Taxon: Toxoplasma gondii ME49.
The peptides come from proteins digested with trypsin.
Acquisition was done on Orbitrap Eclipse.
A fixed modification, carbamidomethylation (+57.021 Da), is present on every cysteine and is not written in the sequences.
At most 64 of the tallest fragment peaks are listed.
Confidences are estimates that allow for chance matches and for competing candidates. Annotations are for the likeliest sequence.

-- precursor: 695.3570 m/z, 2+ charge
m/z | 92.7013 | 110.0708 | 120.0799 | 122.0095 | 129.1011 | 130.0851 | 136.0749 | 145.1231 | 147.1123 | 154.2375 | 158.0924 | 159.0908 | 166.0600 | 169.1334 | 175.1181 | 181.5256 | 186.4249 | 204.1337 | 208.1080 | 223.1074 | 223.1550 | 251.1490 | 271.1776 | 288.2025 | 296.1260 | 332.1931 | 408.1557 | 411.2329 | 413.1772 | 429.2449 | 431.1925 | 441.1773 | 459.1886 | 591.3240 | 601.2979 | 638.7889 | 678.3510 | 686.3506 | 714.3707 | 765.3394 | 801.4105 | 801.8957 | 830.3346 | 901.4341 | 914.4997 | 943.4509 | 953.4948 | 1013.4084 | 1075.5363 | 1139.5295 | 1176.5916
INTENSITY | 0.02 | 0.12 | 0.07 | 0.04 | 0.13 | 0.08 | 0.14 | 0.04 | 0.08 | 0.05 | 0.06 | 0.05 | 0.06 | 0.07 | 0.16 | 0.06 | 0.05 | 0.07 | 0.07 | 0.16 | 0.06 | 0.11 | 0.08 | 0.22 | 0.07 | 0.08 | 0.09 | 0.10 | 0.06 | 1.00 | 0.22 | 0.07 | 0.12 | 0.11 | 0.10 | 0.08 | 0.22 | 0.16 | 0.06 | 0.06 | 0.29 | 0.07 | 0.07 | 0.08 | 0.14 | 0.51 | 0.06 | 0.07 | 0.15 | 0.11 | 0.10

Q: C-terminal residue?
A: Lysine (K).

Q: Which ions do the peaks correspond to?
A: 429.2449 -> y5, 943.4509 -> b9-H2O, 801.4105 -> y9, 686.3506 -> prec-H2O++, 136.0749 -> imm(Y), 914.4997 -> y10, 129.1011 -> y1-H2O, 459.1886 -> b4-NH3, 601.2979 -> y7, 147.1123 -> y1, 332.1931 -> y4, 130.0851 -> y1-NH3, 296.1260 -> b3-NH3, 204.1337 -> y2, 208.1080 -> b2-H2O, 714.3707 -> y8

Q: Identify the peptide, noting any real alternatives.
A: QPSYISIGDPGAGK (confident, 99%)